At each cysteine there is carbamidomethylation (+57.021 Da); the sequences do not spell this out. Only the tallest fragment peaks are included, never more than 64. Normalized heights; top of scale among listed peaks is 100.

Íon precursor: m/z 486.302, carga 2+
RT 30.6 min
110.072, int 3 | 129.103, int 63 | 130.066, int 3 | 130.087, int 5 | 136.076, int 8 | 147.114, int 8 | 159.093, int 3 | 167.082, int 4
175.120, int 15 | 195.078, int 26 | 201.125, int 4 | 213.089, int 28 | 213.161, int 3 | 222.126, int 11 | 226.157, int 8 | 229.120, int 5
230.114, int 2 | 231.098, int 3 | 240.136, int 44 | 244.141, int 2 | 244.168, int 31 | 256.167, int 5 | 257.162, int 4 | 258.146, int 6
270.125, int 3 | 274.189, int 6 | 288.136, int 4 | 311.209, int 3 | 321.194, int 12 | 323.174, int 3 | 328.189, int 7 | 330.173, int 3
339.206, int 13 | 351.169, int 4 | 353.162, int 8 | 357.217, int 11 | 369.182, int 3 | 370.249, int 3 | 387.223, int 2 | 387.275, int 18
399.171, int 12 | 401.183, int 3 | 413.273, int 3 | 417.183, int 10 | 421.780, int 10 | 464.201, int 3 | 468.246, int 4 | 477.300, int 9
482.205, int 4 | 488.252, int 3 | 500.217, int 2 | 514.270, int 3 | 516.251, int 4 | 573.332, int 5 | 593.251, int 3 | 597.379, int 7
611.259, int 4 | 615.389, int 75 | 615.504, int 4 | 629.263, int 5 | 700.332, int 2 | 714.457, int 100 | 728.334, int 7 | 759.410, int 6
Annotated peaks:
- 175.120: y1 +R
- 274.189: y2 +V
- 387.275: y3 +I
- 615.389: y5 +EV
- 714.457: y6 +V
- 421.780: y7++ +K
- 258.146: b2 +EK
- 357.217: b3 +V
- 257.162: y2-NH3
- 370.249: y3-NH3
- 597.379: y5-H2O
- 240.136: b2-H2O
- 339.206: b3-H2O
- 468.246: b4-H2O
- 477.300: precursor-H2O++
- 201.125: internal-VE-CO
- 213.161: internal-VI
- 229.120: internal-VE
- 328.189: internal-VEV
Assignment: EKVEVIVR
Conf.: 99%
Modified residues: none; Chemical formula: C43H78N12O13; Calculated mass: 970.5811 Da; Explained intensity: 50%; Backbone bonds with an ion: 6 of 7; Measured neutral mass: 970.589 Da

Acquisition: The peptides result from digestion with trypsin. Spectra were acquired by HCD fragmentation; the instrument was Orbitrap Fusion Lumos.